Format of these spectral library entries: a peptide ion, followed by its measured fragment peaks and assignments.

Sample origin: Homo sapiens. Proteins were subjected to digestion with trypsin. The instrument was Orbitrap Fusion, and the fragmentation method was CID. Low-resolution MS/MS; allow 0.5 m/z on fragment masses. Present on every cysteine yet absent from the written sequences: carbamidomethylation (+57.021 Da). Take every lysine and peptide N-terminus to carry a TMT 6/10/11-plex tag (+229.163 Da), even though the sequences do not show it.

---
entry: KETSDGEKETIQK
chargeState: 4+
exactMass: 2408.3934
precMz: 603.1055
m_z: [230.18,294.18,330.36,345.09,358.10,358.90,376.27,400.29,409.35,430.15,433.32,434.45,453.07,461.42,474.09,487.45,488.30,489.36,504.33,509.65,510.44,511.37,521.62,523.48,525.13,537.51,548.42,553.58,558.79,562.42,564.32,570.89,572.04,574.79,576.24,578.48,579.40,580.78,581.83,582.72,583.72,584.66,586.10,587.57,590.36,590.99,592.11,593.91,595.13,599.08,614.57,617.47,618.80,626.91,628.16,630.10,631.97,635.99,636.85,640.27,649.72,650.52,678.79,684.80,688.20,696.03,697.25,718.44,727.64,728.51,732.77,733.76,734.51,735.49,736.30,745.67,747.30,751.58,752.52,753.24,761.98,766.04,814.13,818.56,825.88,826.89,829.42,842.33,846.76,847.61,848.60,849.54,863.40,871.77,912.11,1019.55,1048.73,1049.61,1050.68,1051.63]
abundance: [6,6,3,5,3,6,8,10,3,3,6,3,2,3,3,3,3,3,5,5,36,4,5,2,3,6,3,5,4,7,4,3,5,14,2,3,4,7,21,3,7,4,5,5,6,4,22,7,6,4,3,5,3,5,6,3,5,5,5,2,18,5,3,6,13,38,3,4,10,3,3,3,2,3,3,15,2,100,32,8,4,5,2,2,13,3,3,2,2,14,5,5,3,3,3,3,7,4,5,2]
ann: [null,null,null,null,null,null,"y1","b3-18^2",null,null,null,null,null,null,null,null,null,null,"y2",null,"b5^2",null,null,null,null,null,null,null,null,null,null,null,null,null,null,null,null,null,null,null,null,null,null,"b1",null,null,null,null,null,null,null,"y3",null,null,null,null,null,null,null,null,null,null,null,null,null,"y8^2",null,"y4",null,null,null,null,null,null,null,null,null,null,null,null,null,null,null,null,null,null,null,null,null,"y5 or y11^2",null,null,null,null,null,"b5",null,null,null,null]
Match confidence: confident, 99%

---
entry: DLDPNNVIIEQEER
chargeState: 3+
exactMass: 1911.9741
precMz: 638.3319
m_z: [314.19,326.08,332.25,376.34,393.04,402.18,425.05,428.26,433.21,441.48,449.82,450.82,458.84,468.34,473.36,474.44,475.34,476.69,485.35,490.37,498.59,499.36,500.22,508.40,533.33,546.14,547.24,555.73,556.34,561.28,562.28,567.03,573.40,574.38,578.00,596.09,597.79,599.84,601.27,602.31,603.55,604.48,606.33,608.64,610.00,612.18,613.00,616.23,617.25,618.14,620.35,621.48,623.04,624.69,625.33,626.59,627.44,628.98,630.03,631.95,657.47,670.58,672.21,673.42,674.49,675.36,676.94,688.22,689.55,690.32,691.40,704.58,705.34,783.48,784.40,785.39,786.37,787.37,801.49,802.36,803.40,804.40,805.48,813.55,856.87,870.21,898.45,899.52,900.43,916.50,917.47,918.51,981.53,985.57,997.55,998.49,1080.70,1081.62,1110.60,1223.69]
abundance: [7,3,26,7,4,6,3,3,6,4,44,6,15,4,20,11,5,3,6,5,5,100,18,3,7,3,5,30,27,6,4,6,13,5,3,3,3,3,3,5,7,4,4,8,4,21,15,6,4,3,13,5,5,3,6,10,5,7,8,4,3,3,3,4,4,5,10,3,3,22,7,4,3,9,11,6,8,3,3,6,47,14,15,3,3,3,20,8,4,60,30,6,3,3,15,7,3,4,4,3]
ann: [null,null,null,null,null,null,null,null,"y3",null,"b6^2 or y7-18^2",null,"y7^2",null,null,null,null,null,null,null,null,"b7^2",null,null,null,null,null,"b8^2",null,"y4",null,null,"b3","b3 iso1",null,null,null,null,null,null,null,null,null,null,null,"b9^2",null,null,null,null,null,null,null,null,null,null,null,null,null,null,null,null,null,null,null,null,"b10^2",null,null,"y5","y5 iso1",null,null,null,"b5",null,"y6-17","y6-17 iso1",null,null,"y6","y6 iso1","b12^2",null,null,null,"b6","b6 iso1",null,"y7","y7 iso1",null,null,null,"b7",null,null,null,"b8","b9"]
Match confidence: confident, 99%